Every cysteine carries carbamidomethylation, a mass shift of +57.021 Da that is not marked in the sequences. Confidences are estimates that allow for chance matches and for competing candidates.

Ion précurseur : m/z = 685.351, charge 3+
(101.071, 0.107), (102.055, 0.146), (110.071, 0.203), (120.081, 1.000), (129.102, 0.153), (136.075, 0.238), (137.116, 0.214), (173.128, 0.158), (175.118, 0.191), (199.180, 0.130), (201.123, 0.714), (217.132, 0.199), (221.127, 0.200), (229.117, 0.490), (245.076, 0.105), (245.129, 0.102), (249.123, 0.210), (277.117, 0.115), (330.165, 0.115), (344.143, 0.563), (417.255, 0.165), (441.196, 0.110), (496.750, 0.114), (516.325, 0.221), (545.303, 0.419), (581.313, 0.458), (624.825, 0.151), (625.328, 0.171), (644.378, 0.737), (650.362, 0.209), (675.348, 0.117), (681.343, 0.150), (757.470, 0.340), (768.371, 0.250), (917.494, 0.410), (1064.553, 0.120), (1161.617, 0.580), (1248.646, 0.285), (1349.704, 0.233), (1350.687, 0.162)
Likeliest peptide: VEDLTFTSPFCLQVKRN - almost certain, 99%
PTMs: only the fixed ones
Molecular formula: C91H144N24O28S
Theoretical neutral mass: 2053.0303 Da
Organism: Homo sapiens
Observed mass: 2053.031 Da
Peak annotations: 417.26 = y3 +KRN, 516.33 = y4 +V, 644.38 = y5 +Q, 757.47 = y6 +L, 917.49 = y7 +C, 1064.55 = y8 +F, 1161.62 = y9 +P, 581.31 = y9^2, 1248.65 = y10 +S, 624.83 = y10^2, 1349.70 = y11 +T, 675.35 = y11^2, 229.12 = b2 +VE, 344.14 = b3 +D, 201.12 = a2, 217.13 = internal PF-CO, 221.13 = internal TF-CO, 245.08 = internal ED, 245.13 = internal PF, 249.12 = internal TF, 330.17 = internal DLT, 101.07 = immonium Q, 102.06 = immonium E, 120.08 = immonium F, 625.33 = y10^2 M+1

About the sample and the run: The sample was prepared from Homo sapiens. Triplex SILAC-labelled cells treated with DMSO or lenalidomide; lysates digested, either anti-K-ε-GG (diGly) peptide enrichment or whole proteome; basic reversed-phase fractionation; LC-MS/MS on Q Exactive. Sample conditions: extract: diGly (K-epsilon-GG) ubiquitin remnant enrichment; method: triplex SILAC (light/medium/heavy), basic reversed-phase fractionation, Q Exactive; silac mix: light lenalidomide 1 uM, medium lenalidomide 0.1 uM, heavy DMSO; fraction: 7. The method of fragmentation was HCD.